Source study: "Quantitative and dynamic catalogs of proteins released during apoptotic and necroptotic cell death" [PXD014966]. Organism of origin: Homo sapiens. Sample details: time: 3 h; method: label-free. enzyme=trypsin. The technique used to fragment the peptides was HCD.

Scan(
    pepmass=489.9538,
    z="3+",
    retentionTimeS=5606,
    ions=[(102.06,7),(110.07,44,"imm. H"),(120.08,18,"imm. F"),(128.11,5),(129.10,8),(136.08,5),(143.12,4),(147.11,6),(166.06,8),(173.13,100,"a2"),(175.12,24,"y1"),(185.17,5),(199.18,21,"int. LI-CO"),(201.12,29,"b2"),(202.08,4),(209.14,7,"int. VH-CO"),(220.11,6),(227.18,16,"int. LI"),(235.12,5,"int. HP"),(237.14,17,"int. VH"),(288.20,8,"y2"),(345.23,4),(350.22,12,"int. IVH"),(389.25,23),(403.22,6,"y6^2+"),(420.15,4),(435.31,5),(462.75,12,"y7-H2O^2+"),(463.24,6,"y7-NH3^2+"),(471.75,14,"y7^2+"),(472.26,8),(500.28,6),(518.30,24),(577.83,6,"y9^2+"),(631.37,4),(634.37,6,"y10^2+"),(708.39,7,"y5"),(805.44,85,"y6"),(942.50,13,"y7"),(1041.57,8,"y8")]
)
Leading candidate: SLIIVHPSWFIR
Confidence: 0.99
Mods: none | Molecular formula: C72H110N18O15 | Monoisotopic mass: 1466.8398 Da | Bonds covered: 8 of 11 | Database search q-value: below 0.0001